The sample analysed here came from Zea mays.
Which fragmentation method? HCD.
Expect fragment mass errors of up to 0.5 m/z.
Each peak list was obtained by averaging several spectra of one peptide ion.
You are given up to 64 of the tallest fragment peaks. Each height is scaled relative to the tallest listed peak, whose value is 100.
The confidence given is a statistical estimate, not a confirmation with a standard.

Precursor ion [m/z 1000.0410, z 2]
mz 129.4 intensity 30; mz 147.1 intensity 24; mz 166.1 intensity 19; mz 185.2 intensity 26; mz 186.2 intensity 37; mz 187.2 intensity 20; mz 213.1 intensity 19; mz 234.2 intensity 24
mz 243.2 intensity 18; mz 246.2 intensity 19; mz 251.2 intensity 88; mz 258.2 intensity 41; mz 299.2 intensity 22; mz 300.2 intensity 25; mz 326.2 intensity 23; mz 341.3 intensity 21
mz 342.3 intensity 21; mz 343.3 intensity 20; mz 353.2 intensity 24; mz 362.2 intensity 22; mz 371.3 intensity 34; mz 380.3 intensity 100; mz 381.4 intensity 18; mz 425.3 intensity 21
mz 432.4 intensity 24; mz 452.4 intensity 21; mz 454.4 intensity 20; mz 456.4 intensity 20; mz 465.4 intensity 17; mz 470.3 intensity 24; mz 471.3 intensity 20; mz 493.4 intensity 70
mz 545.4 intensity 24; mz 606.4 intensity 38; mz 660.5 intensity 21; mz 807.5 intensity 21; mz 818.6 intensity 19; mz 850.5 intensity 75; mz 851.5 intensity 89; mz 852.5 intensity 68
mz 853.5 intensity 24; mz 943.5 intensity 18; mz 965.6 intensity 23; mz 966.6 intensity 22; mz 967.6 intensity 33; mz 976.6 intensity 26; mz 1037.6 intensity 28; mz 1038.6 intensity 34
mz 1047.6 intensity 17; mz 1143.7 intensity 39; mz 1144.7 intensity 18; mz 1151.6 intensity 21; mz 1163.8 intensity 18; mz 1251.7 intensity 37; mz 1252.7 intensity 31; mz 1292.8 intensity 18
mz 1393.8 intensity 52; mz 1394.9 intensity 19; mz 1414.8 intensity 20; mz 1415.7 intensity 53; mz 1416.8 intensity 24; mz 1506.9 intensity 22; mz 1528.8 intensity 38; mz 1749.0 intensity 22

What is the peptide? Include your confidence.
LHELITEEQVFDLSVVK, high, 99%

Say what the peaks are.
m/z 147.1: y1
m/z 246.2: y2
m/z 432.4: y4
m/z 545.4: y5
m/z 660.5: y6
m/z 807.5: y7
m/z 1163.8: y10
m/z 1292.8: y11
m/z 1393.8: y12
m/z 1506.9: y13
m/z 1749.0: y15
m/z 943.5: y16++
m/z 251.2: b2
m/z 380.3: b3
m/z 493.4: b4
m/z 606.4: b5
m/z 965.6: b8
m/z 234.2: b2-NH3
m/z 362.2: b3-H2O
m/z 818.6: b7-H2O
m/z 465.4: a4
m/z 381.4: b3 M+1
m/z 1394.9: y12 M+1

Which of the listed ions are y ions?
y1, y2, y4, y5, y6, y7, y10, y11, y12, y13, y15 and y16.

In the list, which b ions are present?
b2, b3, b4, b5 and b8.